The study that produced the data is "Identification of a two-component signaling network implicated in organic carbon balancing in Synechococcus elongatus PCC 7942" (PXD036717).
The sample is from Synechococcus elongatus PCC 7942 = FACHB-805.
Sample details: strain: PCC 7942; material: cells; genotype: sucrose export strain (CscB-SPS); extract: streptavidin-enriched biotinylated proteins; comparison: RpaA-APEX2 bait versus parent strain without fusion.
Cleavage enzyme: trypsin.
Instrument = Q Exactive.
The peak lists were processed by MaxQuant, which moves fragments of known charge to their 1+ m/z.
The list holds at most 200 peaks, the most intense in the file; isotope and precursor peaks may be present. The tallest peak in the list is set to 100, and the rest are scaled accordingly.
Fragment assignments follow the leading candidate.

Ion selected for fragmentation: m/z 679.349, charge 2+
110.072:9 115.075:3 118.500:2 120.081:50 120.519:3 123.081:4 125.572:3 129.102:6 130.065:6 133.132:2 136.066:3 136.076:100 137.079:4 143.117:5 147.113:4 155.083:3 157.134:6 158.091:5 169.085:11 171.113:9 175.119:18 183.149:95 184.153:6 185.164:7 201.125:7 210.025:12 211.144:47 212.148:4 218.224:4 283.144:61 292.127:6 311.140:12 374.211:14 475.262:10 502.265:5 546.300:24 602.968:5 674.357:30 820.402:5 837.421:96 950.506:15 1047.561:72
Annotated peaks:
y1: 175.119
y3: 374.211
y4: 475.262
y5: 546.300
y6: 674.357
y7: 837.421
y8: 950.506
y9: 1047.561
b2: 311.140
y1-NH3: 158.091
y7-NH3: 820.402
a2: 283.144
int. PI-CO: 183.149
int. PI: 211.144
int. YQ: 292.127
int. PIYQ: 502.265
immonium F: 120.081
immonium Y: 136.076
immonium Y iso1: 137.079
int. PI-CO iso1: 184.153
int. PI iso1: 212.148
Match: YFPIYQATAQR (secure, 99%)
Measured neutral mass: 1356.683 Da